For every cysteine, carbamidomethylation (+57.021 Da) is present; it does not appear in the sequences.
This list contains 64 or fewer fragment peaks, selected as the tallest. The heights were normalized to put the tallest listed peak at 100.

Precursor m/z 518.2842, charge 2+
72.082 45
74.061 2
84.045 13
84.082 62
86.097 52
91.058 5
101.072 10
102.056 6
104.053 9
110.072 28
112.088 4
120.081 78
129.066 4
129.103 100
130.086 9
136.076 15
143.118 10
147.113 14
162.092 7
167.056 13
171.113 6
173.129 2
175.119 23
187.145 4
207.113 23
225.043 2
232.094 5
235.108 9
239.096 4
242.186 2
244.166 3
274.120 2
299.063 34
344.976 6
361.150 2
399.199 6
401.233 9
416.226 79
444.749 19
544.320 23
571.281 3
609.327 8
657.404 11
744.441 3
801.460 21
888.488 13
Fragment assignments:
175.12,y(1) +R
416.23,y(4) +PGS
544.32,y(5) +K
657.40,y(6) +L
744.44,y(7) +S
801.46,y(8) +G
401.23,y(8) 2+
888.49,y(9) +S
444.75,y(9) 2+
235.11,b(2) +FS
399.20,y(4)-NH3
274.12,b(3)-H2O
361.15,b(4)-H2O
207.11,a(2)
232.09,SGS internal
242.19,LK internal
84.08,immonium K-NH3
86.10,immonium L/I
112.09,immonium R-NH3
120.08,immonium F
Match: FSGSLKPGSR - 99%
PTMs: none
Molecular formula: C45H74N14O14
Error: +2.8 ppm
Share of listed intensity explained: 55%
Bond coverage: 7 of 9
Order not shown by the fragments: P7-S9

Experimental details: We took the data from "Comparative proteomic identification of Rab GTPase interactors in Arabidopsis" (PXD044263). Species: Arabidopsis thaliana. Sample conditions: strain: Col-0; material: roots; treatment: naphthyl acetic acid; dose: 5 µM; time: 3 days after treatment (17 days growth); medium: 0.3x Murashige and Skoog, 1% sucrose, liquid; extract: anti-GFP co-immunoprecipitation of crosslinked microsomes. Protease for the digest: trypsin. Spectrometer: Q Exactive.